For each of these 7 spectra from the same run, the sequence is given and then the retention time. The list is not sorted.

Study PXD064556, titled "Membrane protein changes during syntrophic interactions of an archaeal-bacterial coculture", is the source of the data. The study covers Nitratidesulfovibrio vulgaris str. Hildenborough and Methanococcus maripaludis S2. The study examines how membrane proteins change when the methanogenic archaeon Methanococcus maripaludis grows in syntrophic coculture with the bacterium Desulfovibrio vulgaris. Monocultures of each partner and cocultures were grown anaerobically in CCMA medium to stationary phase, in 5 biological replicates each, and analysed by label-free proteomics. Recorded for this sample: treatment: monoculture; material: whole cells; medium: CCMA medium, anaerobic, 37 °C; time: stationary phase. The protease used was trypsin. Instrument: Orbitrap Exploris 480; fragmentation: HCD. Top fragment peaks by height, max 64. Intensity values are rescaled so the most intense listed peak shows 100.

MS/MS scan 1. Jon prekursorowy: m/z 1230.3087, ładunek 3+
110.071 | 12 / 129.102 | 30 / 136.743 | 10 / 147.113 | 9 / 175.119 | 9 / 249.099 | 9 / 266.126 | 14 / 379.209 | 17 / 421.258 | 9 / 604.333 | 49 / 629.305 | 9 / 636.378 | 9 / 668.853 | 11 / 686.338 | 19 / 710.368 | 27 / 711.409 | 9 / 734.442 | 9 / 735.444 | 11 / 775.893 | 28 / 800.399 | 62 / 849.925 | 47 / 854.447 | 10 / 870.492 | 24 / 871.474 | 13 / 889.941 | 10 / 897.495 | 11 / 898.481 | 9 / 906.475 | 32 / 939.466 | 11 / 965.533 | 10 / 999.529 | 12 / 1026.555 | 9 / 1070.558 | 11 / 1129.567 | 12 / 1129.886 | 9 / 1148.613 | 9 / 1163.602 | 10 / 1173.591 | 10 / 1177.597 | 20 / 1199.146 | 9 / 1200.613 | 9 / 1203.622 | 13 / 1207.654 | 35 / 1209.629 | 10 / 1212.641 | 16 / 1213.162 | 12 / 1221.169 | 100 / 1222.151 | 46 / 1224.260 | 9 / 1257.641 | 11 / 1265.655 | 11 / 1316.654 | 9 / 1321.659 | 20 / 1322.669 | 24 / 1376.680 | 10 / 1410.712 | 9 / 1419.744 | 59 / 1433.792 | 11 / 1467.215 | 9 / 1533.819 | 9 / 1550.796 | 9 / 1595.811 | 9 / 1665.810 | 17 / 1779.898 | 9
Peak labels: {"y1": 147.113, "y6": 711.409, "y10": 1207.654, "y10²⁺": 604.333, "y11": 1322.669, "y12": 1419.744, "y12²⁺": 710.368, "y13": 1550.796, "y13²⁺": 775.893, "y14": 1665.810, "y15²⁺": 889.941, "y16²⁺": 939.466, "y30³⁺": 1173.591, "b6": 629.305, "b7²⁺": 379.209, "b8": 870.492, "b9": 999.529, "b11": 1257.641, "b12²⁺": 686.338, "b14²⁺": 800.399, "b15²⁺": 849.925, "b16²⁺": 906.475, "y1-H2O": 129.102, "y31-NH3²⁺": 1779.898, "imm H": 110.071}
Candidates:
  IGDITEKIEEENIDVLVLDMPDPWNVVEHAKK (confidence 99%)
tR = 47.4 min

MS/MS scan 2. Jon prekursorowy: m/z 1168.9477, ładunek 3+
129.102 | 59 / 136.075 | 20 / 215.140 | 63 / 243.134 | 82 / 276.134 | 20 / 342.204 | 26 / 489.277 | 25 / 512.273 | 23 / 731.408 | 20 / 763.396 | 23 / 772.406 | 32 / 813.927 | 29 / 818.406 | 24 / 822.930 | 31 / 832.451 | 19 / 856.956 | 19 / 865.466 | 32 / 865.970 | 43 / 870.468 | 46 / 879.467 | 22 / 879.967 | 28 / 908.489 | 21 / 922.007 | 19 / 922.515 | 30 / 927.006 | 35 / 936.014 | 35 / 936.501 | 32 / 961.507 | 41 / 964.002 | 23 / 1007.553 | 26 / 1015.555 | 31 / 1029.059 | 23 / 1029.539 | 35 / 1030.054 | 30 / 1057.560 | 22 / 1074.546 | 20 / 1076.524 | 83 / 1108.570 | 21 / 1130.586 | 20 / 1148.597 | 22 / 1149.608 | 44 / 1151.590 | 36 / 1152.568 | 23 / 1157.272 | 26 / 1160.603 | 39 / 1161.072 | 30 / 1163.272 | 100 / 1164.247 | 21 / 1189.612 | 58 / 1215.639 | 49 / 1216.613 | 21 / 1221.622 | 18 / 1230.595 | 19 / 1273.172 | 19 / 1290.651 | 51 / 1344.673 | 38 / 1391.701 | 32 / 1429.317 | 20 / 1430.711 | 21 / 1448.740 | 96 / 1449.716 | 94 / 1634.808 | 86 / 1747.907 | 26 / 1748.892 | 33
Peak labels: {"y4": 489.277, "y6": 731.408, "y7": 832.451, "y8": 961.507, "y9": 1076.524, "y10": 1189.612, "y11": 1290.651, "y12": 1391.701, "y13": 1448.740, "y14": 1634.808, "y15": 1747.907, "b2": 243.134, "b3": 342.204, "b11": 1215.639, "b12": 1344.673, "b14²⁺": 772.406, "b15²⁺": 822.930, "b16²⁺": 879.467, "b17²⁺": 936.014, "b18²⁺": 1029.059, "b19²⁺": 1057.560, "y13-H2O": 1430.711, "b5-H2O": 512.273, "b14-H2O²⁺": 763.396, "b15-H2O²⁺": 813.927, "b16-H2O²⁺": 870.468, "b17-H2O²⁺": 927.006, "b21-H2O²⁺": 1149.608, "a2": 215.140, "precursor-NH3³⁺": 1163.272, "b16²⁺+i": 879.967}
Candidates:
  EIVSTVSDRLDEKATIIWGTTIDETLENSLR (confidence 99%)
tR = 47.6 min

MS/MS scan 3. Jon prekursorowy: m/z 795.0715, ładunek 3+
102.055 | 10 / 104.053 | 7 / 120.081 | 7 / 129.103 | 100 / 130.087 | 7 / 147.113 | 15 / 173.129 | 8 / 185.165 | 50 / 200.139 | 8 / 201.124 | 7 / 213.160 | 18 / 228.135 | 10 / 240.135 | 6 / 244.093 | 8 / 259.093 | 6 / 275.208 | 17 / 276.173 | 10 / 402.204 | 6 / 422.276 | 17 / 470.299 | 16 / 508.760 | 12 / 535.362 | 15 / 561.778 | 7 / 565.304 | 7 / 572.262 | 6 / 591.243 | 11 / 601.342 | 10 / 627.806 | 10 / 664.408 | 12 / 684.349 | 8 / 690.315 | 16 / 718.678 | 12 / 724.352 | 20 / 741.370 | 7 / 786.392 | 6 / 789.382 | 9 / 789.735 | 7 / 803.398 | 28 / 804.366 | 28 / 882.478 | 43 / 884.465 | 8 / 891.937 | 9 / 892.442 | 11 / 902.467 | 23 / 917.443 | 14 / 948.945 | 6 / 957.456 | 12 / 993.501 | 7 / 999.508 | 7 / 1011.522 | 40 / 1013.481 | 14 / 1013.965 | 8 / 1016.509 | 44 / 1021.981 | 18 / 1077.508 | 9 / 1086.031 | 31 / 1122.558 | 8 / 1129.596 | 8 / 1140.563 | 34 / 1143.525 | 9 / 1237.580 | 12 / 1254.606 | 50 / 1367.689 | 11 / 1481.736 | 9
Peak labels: {"y1": 147.113, "y2": 275.208, "y3": 422.276, "y4": 535.362, "y5": 664.408, "y7": 882.478, "y8": 1011.522, "y9": 1140.563, "y10": 1254.606, "y10²⁺": 627.806, "y11": 1367.689, "y11²⁺": 684.349, "y12": 1481.736, "y12²⁺": 741.370, "y15²⁺": 891.937, "y16²⁺": 957.456, "y17²⁺": 1021.981, "y18²⁺": 1086.031, "y18³⁺": 724.352, "b2": 213.160, "b4": 470.299, "b5": 601.342, "b7": 803.398, "b7²⁺": 402.204, "b8": 902.467, "b9": 1016.509, "b9²⁺": 508.760, "b10": 1129.596, "b10²⁺": 565.304, "y1-H2O": 129.103, "y1-NH3": 130.087, "y9-H2O": 1122.558, "y9-H2O²⁺": 561.778, "y10-NH3": 1237.580, "y16-NH3²⁺": 948.945, "y18-NH3²⁺": 1077.508, "b8-H2O": 884.465, "a2": 185.165, "internal NL-CO": 200.139, "internal NL": 228.135, "internal NE": 244.093, "internal EE": 259.093, "internal FK": 276.173, "imm E": 102.055, "imm M": 104.053, "imm F": 120.081, "y15²⁺+i": 892.442}
Candidates:
  LVKEMSDVNLNEESMELFKK (confidence 99%)
tR = 29.6 min

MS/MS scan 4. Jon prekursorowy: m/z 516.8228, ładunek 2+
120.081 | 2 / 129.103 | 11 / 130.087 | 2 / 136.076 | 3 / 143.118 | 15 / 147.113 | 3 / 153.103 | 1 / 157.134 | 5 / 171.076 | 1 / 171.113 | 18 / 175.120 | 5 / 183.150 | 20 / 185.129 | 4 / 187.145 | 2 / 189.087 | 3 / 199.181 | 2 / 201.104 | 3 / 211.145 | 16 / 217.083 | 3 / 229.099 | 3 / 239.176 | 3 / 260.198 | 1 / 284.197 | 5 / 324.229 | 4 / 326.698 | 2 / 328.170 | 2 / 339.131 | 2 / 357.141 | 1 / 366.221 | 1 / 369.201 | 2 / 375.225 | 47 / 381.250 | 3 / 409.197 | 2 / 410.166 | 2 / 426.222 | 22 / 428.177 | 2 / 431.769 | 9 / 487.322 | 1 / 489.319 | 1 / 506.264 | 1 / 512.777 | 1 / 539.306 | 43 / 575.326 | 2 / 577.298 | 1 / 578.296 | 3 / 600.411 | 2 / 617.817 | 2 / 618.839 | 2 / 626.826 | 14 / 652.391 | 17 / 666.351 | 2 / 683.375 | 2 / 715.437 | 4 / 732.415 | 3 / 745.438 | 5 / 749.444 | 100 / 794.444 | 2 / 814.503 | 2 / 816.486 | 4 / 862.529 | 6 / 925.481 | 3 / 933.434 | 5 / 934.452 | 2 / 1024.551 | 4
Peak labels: {"y1": 175.120, "y3": 369.201, "y4": 426.222, "y5": 539.306, "y6": 652.391, "y6²⁺": 326.698, "y7": 749.444, "y7²⁺": 375.225, "y8": 862.529, "y8²⁺": 431.769, "b2": 171.113, "b3": 284.197, "b4": 381.250, "y4-NH3": 409.197, "y7-NH3": 732.415, "b2-H2O": 153.103, "a2": 143.118, "internal LP-CO": 183.150, "internal LP": 211.145, "internal ILP": 324.229}
Candidates:
  GILPIIGGHR (confidence 99%)
Likely co-fragmented peptide: ALIPMVMKEDKFK [z=3] - y1 147.113, b2 185.129, y5 666.351, y6 794.444, y7 925.481, y8 1024.551
tR = 26.5 min

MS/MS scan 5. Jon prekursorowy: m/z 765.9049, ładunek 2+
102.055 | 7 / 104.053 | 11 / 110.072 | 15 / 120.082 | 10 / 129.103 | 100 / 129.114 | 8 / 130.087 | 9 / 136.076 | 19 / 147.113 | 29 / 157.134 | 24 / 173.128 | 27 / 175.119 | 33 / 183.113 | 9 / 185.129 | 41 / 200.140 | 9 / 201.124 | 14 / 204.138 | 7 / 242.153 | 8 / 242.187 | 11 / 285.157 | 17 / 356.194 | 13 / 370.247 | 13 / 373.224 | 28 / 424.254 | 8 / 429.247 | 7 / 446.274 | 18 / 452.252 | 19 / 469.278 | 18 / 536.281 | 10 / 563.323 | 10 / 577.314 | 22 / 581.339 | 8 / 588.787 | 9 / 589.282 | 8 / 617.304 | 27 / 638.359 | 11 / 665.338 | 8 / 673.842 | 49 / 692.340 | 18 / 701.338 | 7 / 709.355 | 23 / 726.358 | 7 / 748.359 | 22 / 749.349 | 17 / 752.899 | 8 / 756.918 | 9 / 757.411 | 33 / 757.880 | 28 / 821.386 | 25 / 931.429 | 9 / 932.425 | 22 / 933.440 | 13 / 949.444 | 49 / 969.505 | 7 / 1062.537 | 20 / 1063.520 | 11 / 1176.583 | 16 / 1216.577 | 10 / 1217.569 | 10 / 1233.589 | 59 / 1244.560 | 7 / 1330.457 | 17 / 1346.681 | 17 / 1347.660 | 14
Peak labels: {"y1": 147.113, "y4": 446.274, "y5": 577.314, "y6": 692.340, "y7": 821.386, "y8": 949.444, "y9": 1062.537, "y10": 1176.583, "y10²⁺": 588.787, "y11": 1233.589, "y11²⁺": 617.304, "y12": 1346.681, "y12²⁺": 673.842, "y13²⁺": 709.355, "b2": 185.129, "b5": 469.278, "y1-H2O": 129.103, "y1-NH3": 130.087, "y4-NH3": 429.247, "y8-H2O": 931.429, "y8-NH3": 932.425, "y11-NH3": 1216.577, "y12-NH3²⁺": 665.338, "b5-NH3": 452.252, "a2": 157.134, "internal IGN": 285.157, "internal NIQ": 356.194, "imm E": 102.055, "imm M": 104.053}
Candidates:
  IAIGNIQEDMGNKK (confidence 99%)
tR = 22.0 min

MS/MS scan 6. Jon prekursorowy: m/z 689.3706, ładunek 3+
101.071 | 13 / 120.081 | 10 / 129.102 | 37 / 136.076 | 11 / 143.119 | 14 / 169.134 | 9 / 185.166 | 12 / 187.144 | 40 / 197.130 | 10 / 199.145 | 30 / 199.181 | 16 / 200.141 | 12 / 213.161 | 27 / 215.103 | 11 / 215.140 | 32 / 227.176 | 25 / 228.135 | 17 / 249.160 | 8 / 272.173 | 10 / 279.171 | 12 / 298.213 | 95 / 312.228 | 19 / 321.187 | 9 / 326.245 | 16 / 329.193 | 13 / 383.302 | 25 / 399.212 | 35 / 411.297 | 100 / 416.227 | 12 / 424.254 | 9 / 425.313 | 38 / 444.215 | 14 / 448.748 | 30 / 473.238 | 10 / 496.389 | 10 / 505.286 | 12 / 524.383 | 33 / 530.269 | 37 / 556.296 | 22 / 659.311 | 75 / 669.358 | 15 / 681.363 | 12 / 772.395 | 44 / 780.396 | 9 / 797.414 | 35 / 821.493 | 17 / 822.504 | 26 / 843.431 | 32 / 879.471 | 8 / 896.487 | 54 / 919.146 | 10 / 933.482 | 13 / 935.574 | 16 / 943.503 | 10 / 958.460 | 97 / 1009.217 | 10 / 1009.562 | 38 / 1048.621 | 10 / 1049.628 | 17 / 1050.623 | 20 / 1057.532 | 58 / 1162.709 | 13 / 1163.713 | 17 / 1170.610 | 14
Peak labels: {"y2": 272.173, "y3": 329.193, "y4": 416.227, "y5": 530.269, "y6": 659.311, "y7": 772.395, "y8": 843.431, "y9": 958.460, "y10": 1057.532, "y11": 1170.610, "b4": 473.238, "b6": 669.358, "b7": 797.414, "b7²⁺": 399.212, "b8": 896.487, "b8²⁺": 448.748, "b9": 1009.562, "b9²⁺": 505.286, "b7-NH3": 780.396, "b8-NH3": 879.471, "internal PV-CO": 169.134, "internal VL-CO": 185.166, "internal PV": 197.130, "internal VQ-CO": 200.141, "internal VL": 213.161, "internal VD": 215.103, "internal VQ": 228.135, "internal VLV": 312.228, "internal PVQV": 424.254, "imm Q": 101.071}
Candidates:
  TKENPVQVLVDALENSGPR (confidence 98%)
tR = 47.6 min

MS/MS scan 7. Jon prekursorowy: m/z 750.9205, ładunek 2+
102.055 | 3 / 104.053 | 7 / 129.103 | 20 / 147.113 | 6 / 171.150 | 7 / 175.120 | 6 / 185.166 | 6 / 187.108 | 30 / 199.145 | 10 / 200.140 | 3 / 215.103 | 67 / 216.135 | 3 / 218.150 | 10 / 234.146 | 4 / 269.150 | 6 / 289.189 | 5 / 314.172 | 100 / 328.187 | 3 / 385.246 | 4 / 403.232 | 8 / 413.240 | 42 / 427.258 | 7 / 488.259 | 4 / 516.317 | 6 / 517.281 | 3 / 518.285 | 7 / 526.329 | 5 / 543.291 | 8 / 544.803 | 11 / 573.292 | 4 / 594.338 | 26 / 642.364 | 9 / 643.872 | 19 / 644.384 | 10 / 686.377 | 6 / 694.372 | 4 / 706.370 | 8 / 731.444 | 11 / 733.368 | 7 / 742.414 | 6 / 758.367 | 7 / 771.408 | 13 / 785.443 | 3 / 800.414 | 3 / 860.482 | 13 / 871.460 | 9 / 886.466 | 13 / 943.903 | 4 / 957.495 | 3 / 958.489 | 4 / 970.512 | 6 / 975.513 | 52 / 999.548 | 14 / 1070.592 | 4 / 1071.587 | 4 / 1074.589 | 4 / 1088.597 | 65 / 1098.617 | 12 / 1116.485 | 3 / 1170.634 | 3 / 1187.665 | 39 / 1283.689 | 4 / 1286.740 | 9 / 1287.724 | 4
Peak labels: {"y2": 218.150, "y3": 289.189, "y4": 403.232, "y5": 516.317, "y7": 731.444, "y8": 860.482, "y9": 975.513, "y9²⁺": 488.259, "y10": 1088.597, "y10²⁺": 544.803, "y11": 1187.665, "y11²⁺": 594.338, "y12": 1286.740, "y12²⁺": 643.872, "b2": 215.103, "b3": 314.172, "b4": 413.240, "b5": 526.329, "b10": 1098.617, "b12": 1283.689, "y2-H2O": 200.140, "y9-H2O": 957.495, "y9-NH3": 958.489, "y10-H2O": 1070.592, "y11-NH3": 1170.634, "a2": 187.108, "a4": 385.246, "internal VV-CO": 171.150, "internal VV": 199.145, "internal SK": 216.135, "internal VID": 328.187, "internal VVID": 427.258, "imm E": 102.055, "y10-H2O+i": 1071.587}
Candidates:
  DVVVIDESKINAKA (confidence 99%)
tR = 22.1 min